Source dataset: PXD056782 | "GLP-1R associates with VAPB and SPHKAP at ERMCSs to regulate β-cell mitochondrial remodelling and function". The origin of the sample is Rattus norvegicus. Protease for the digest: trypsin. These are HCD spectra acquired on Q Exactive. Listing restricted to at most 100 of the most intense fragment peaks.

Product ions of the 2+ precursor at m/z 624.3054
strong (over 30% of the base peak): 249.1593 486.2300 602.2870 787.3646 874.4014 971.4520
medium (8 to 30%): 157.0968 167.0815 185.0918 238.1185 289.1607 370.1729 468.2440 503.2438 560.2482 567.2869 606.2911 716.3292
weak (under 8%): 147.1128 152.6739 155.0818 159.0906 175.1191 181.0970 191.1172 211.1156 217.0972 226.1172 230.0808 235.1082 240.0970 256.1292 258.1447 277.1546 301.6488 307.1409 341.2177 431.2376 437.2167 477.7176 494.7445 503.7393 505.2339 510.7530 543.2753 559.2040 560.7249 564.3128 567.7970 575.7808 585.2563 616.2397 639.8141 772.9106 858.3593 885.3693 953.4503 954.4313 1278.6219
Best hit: YLPSANPSENR
Est. probability: 99%
Calculated mass: 1246.5942 Da
Error: +1.6 ppm
Bonds covered: 8 of 10
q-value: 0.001
Protein: Rho-associated protein kinase 1 (Rock1, Q63644)
Species: Rattus norvegicus
Fragment ions: {"y9": 971.4520, "y9++": 486.2300, "y5": 602.2870, "a2": 249.1593, "y8": 874.4014, "y7": 787.3646, "y6": 716.3292, "internal PSAN": 370.1729, "internal PS": 185.0918, "internal PS-CO": 157.0968, "internal PS-H2O": 167.0815, "y2": 289.1607, "internal PSA-H2O": 238.1185, "y1": 175.1191, "y9-H2O": 953.4503, "internal PSA": 256.1292, "b2": 277.1546, "y9-NH3": 954.4313, "y5-NH3": 585.2563, "y4": 505.2339, "y9-NH3++": 477.7176, "y5++": 301.6488}